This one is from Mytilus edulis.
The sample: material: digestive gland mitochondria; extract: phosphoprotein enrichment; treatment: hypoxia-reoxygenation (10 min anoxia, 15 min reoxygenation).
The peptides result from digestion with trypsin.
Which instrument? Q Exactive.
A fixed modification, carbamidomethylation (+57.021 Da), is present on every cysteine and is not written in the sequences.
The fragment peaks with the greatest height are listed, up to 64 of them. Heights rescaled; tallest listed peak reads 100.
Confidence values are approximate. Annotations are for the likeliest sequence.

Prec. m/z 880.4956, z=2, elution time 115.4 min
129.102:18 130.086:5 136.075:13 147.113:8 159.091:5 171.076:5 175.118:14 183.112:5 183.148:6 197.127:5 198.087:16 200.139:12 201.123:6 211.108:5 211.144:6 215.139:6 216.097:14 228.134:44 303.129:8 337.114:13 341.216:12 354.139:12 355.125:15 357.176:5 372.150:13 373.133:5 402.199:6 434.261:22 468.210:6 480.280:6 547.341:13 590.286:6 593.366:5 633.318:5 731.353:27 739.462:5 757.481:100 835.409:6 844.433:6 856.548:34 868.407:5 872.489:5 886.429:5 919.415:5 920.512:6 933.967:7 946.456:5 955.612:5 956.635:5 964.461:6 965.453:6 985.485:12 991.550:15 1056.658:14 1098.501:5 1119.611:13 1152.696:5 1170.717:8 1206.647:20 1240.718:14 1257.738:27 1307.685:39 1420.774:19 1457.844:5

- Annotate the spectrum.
  147.11: y1 +K
434.26: y4 +SSL
547.34: y5 +L
757.48: y7 +PL
856.55: y8 +V
955.61: y9 +V
1056.66: y10 +T
1170.72: y11 +N
1257.74: y12 +S
1457.84: y14 +SL
216.10: b2 +QS
303.13: b3 +S
590.29: b6 +SLS
129.10: y1-H2O
130.09: y1-NH3
739.46: y7-H2O
1152.70: y11-H2O
1240.72: y12-NH3
198.09: b2-H2O
372.15: b4-H2O
373.13: b4-NH3
886.43: b9-H2O
985.49: b10-H2O
183.11: int. SL-H2O
183.15: int. PL-CO
197.13: int. VP
201.12: int. SL
211.14: int. PL
402.20: int. SLSN

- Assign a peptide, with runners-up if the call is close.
  QSSSLSNTVVPLLSSLK
Probability: 0.99
Competing matches: nothing close

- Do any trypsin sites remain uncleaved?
  Missed sites: 0.

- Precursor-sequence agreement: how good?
  Calculation gives m/z 880.4936, hence an error of +2.2 ppm.

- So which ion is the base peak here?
  m/z 757.481 is due to y7, that is, the last 7 residues (PLLSSLK), charge 1+.

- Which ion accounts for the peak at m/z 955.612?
  The ion y9 accounts for m/z 955.612: the last 9 residues (VVPLLSSLK), charge 1+.